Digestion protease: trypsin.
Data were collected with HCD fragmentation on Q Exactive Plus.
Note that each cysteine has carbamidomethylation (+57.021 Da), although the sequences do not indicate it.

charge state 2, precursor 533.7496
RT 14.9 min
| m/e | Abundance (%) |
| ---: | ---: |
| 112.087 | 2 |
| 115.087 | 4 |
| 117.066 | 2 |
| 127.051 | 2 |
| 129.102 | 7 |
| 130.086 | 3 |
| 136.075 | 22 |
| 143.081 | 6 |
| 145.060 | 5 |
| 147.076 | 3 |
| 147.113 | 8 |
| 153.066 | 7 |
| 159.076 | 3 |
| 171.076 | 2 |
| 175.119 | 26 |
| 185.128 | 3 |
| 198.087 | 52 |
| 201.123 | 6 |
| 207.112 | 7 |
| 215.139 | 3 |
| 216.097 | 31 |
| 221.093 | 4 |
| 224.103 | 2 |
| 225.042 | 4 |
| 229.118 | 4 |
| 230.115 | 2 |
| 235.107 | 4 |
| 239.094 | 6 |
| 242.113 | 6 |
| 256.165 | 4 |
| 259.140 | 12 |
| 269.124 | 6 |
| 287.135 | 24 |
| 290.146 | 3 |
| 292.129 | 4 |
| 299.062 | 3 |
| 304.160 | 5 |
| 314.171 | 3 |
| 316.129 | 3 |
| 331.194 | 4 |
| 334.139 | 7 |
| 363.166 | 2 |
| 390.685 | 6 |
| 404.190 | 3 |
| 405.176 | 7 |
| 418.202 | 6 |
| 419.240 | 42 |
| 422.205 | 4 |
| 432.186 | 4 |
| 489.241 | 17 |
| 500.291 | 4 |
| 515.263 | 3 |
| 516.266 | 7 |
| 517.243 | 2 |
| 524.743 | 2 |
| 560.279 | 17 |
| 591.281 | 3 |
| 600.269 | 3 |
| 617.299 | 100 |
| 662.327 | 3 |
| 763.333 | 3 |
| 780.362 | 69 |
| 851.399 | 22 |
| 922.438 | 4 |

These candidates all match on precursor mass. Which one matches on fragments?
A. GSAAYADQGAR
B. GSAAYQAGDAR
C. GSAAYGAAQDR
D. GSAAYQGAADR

Option: C; peptide: GSAAYGAAQDR.

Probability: 99%
Ion assignments:
112.087  immonium R-NH3
115.087  int. AA-CO
117.066  a2
127.051  b2-H2O
136.075  immonium Y
143.081  int. AA
145.060  b2
159.076  int. SA
175.119  y1
198.087  b3-H2O
207.112  int. AY-CO
216.097  b3
221.093  int. YG
230.115  int. SAA
235.107  int. AY
259.140  a4
269.124  b4-H2O
287.135  b4
290.146  y2
292.129  int. AYG
363.166  int. AAYG
390.685  y7++
418.202  y3
432.186  b5-H2O
489.241  y4
524.743  p-H2O++
560.279  y5
600.269  y6-NH3
617.299  y6
763.333  y7-NH3
780.362  y7
851.399  y8
922.438  y9